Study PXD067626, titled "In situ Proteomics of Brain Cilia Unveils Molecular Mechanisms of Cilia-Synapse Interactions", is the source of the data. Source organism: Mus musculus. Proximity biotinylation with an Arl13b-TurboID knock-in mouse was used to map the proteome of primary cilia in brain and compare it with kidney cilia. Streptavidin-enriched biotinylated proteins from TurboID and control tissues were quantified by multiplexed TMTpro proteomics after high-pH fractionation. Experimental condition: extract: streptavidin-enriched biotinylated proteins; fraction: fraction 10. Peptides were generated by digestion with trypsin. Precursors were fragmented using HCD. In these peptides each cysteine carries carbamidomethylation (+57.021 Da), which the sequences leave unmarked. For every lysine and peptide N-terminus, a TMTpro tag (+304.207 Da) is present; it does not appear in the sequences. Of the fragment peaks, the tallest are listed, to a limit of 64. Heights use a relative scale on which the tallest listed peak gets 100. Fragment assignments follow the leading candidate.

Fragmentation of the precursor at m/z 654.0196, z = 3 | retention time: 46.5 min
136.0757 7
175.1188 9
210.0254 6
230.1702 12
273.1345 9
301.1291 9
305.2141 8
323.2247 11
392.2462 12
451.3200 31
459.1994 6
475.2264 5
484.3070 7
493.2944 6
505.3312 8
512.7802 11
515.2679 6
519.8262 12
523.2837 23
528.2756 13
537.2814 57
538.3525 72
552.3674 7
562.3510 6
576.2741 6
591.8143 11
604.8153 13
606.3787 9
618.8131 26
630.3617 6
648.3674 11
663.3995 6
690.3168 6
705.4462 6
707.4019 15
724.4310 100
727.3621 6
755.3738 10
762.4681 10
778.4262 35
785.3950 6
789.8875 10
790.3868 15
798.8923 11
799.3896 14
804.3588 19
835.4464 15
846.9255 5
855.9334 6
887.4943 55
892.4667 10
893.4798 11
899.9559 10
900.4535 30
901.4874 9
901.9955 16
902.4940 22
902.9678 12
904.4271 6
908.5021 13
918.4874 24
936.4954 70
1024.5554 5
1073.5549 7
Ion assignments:
y_3: 724.43
y_2: 538.35
b_7: 936.50
b_8^2: 537.28
y_4: 887.49
b_5: 778.43
y_1: 451.32
b_9^2: 618.81
b_7-18: 918.49
y_3-17: 707.40
b_6: 835.45
b_8-18^2: 528.28
a_7: 908.50
b_1: 392.25
y_5^2: 512.78
y_7^2: 591.81
b_11^2: 755.37
int. HY: 301.13
int. HY-28: 273.13
b_2: 505.33
whole tag: 305.21
Y immonium: 136.08
b_8: 1073.55
b_3: 562.35
b_4: 663.40
int. GTHY: 459.20
y_5: 1024.56
Top candidate: SLGTDGTHYWSK, 0.99
Mods: only the fixed ones; Calculated mass: 1959.0347 Da; Precursor error: +1.1 ppm; Explained intensity: 62%; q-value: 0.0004; Source protein: Dihydropyrimidinase-related protein 1 (Crmp1, P97427); Residues: 282-293; Organism: Mus musculus; Observed mass: 1959.037 Da; Order not shown by the fragments: none